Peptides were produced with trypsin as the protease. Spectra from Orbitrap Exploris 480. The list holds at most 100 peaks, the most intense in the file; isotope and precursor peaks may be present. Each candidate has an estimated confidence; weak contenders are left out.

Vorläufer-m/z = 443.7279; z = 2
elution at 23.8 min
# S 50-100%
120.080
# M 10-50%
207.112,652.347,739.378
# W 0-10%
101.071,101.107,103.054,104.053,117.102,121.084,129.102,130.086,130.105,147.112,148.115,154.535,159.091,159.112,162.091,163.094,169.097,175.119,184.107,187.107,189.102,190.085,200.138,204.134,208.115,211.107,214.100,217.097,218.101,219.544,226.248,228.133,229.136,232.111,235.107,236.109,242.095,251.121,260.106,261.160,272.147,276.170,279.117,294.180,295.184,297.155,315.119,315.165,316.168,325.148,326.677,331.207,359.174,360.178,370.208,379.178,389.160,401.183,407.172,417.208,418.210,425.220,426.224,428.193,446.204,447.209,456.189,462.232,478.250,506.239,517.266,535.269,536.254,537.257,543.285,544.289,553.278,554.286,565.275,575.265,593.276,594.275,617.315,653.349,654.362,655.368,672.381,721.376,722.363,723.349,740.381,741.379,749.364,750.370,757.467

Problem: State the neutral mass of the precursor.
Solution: The neutral mass is 885.441 Da, from (m/z − 1.00728) × 2.

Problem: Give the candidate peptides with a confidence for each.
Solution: FSVQMFK (99%)

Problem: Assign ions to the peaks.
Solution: F immonium = 120.080, y6 = 739.378, a2 = 207.112, y5 = 652.347, internal SVQ = 315.165, y2 = 294.180, y3 = 425.220, y6 M+1 = 740.381, y4-NH3 = 536.254, internal VQ = 228.133, y1 = 147.112, F immonium M+1 = 121.084, b2 = 235.107, y4 = 553.278, y1-H2O = 129.102, y5 M+1 = 653.349, y4-H2O = 535.269, y1-NH3 = 130.086, internal VQM = 359.174, Q immonium = 101.071, internal SVQM = 446.204, internal SV-CO = 159.112, internal SVQ M+1 = 316.168, internal SV = 187.107, y3 M+1 = 426.224, internal QM = 260.106, b2-H2O = 217.097, internal QMF = 407.172, y4-NH3 M+1 = 537.257, a2 M+1 = 208.115, internal MF-CO = 251.121, y4 M+1 = 554.286, y2 M+1 = 295.184, y2-H2O = 276.170, y6 M+2 = 741.379, internal SVQ-H2O = 297.155, internal QM-CO = 232.111, M immonium = 104.053, internal VQ M+1 = 229.136, b5 = 593.276, internal MF = 279.117, b5-H2O = 575.265, internal SVQM M+1 = 447.209, internal VQMF = 506.239, internal VQM M+1 = 360.178, b4 = 462.232, b2 M+1 = 236.109, a5 = 565.275, internal VQ-CO = 200.138, internal SV-H2O = 169.097, y5++ = 326.677, y1-H2O M+1 = 130.105, y1 M+1 = 148.115, K immonium = 101.107, b5 M+1 = 594.275, b2-H2O M+1 = 218.101

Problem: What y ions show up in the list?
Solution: y1, y2, y3, y4, y5 and y6.

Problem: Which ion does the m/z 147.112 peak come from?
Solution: m/z 147.112 is identified as y1, representing the last residue (K), charge 1+.

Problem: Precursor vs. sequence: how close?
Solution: Error in ppm: -0.7 (calculated m/z 443.7282).